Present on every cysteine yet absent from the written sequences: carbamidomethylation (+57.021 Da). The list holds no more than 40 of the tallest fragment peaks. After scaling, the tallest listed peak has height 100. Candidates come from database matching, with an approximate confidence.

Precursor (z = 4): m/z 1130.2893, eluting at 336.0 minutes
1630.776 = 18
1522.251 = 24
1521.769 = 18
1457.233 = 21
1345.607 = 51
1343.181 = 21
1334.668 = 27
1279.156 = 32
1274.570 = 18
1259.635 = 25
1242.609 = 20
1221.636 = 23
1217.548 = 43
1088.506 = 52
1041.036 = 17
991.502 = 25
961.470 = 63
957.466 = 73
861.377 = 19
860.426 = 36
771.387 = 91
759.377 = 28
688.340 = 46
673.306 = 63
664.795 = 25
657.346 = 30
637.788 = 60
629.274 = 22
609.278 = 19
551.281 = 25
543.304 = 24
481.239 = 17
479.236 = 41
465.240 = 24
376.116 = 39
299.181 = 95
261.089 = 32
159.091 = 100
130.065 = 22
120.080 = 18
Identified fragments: 551.281 -> y4, 688.340 -> y5 +H, 759.377 -> y6 +A, 860.426 -> y7 +T, 961.470 -> y8 +T, 481.239 -> y8++, 1259.635 -> y11 +QGL, 991.502 -> y17++, 1041.036 -> y18++ +V, 1221.636 -> y21++ +TFI, 1279.156 -> y22++ +D, 1343.181 -> y23++ +Q, 1457.233 -> y25++ +DL, 299.181 -> b3 +RAA, 543.304 -> b5 +PF, 657.346 -> b6 +N, 771.387 -> b7 +N, 957.466 -> b8 +W, 479.236 -> b8++, 1088.506 -> b9 +M, 1217.548 -> b10 +E, 609.278 -> b10++, 1274.570 -> b11 +G, 637.788 -> b11++, 1345.607 -> b12 +A, 673.306 -> b12++, 1242.609 -> y11-NH3, 1334.668 -> y23-NH3++, 629.274 -> b11-NH3++, 664.795 -> b12-NH3++, 261.089 -> int. ME, 376.116 -> int. MED, 120.080 -> imm(F), 159.091 -> imm(W)
Possible peptides: {"RAAPFNNWMEGAMEDLQDTFIVHTIEEIQGLTTAHEQFK": 0.99}
Molecular formula: C200H301N53O63S2
Calculated monoisotopic mass: 4517.1420 Da
Share of listed intensity explained: 91%
From protein: Alpha-actinin-1 (ACTN1, P12814)
Species: Homo sapiens
Stretches of unproven order: R1-A3, P4-F5, M13-E14, D15-L16, T19-I21, H23-I28, Q29-L31, E36-K39

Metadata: Sample organism: Homo sapiens. The study compares protein turnover and steady-state protein levels between the diploid RPE-1 cell line and a trisomic derivative. Fully SILAC-labelled cells were pulsed with azidohomoalanine (AHA) and chased for several time points, and steady-state levels were compared by standard SILAC mixing of the two cell lines. Experimental condition: material: cells. Digestion of the proteins employed trypsin. Acquired with HCD fragmentation.